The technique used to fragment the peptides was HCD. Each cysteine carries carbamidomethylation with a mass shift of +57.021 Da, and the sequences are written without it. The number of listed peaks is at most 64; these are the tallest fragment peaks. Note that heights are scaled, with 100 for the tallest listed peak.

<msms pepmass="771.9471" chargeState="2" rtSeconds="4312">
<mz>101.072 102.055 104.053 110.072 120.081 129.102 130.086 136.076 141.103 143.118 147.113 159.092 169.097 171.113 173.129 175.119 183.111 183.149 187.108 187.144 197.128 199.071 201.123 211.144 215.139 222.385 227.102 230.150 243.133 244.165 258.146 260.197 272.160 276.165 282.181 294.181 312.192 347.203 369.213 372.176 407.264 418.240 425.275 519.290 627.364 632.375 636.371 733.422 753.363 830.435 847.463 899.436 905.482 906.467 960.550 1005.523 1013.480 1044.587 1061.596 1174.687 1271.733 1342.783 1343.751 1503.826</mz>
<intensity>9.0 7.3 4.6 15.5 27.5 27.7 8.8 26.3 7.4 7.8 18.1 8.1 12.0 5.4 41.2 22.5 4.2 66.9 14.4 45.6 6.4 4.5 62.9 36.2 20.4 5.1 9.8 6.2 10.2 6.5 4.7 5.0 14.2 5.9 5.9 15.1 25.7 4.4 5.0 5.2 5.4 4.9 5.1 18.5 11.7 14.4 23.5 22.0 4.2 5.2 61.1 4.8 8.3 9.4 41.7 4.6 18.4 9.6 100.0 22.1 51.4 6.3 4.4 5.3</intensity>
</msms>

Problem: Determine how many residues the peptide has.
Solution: It contains 15 residues.

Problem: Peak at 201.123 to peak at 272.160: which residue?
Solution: The residue matching the gap of 71.037 is alanine (A), residue mass 71.037.

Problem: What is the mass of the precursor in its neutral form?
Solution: 1541.880 Da [(m/z − 1.00728) × 2].

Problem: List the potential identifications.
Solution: SLAPITLNTITAATR (confident)

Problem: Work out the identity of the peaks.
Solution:
141.10 internal-AP-CO
169.10 internal-AP
173.13 a2
175.12 y1
183.11 b2-H2O
183.15 internal-PI-CO
187.14 internal-IT-CO
197.13 internal-IT-H2O
201.12 b2
211.14 internal-PI
215.14 internal-IT
244.17 a3
272.16 b3
276.17 y2
282.18 internal-LAP
294.18 internal-PIT-H2O
312.19 internal-PIT
347.20 y3
369.21 b4
418.24 y4
425.28 internal-PITL
519.29 y5
627.36 y12-H2O^2
632.38 y6
636.37 y12^2
733.42 y7
830.44 y8-NH3
847.46 y8
960.55 y9
1061.60 y10
1174.69 y11
1271.73 y12

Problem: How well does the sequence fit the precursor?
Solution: Calculated m/z: 771.9461; error: +1.3 ppm.

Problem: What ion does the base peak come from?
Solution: m/z: 1061.596 | Ion: y10 | Description: the last 10 residues (TLNTITAATR), charge 1+

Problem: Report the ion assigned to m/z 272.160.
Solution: m/z 272.160 is due to b3, that is, the first 3 residues (SLA), charge 1+.

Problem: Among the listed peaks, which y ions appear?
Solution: y1, y2, y3, y4, y5, y6, y7, y8, y9, y10, y11 and y12.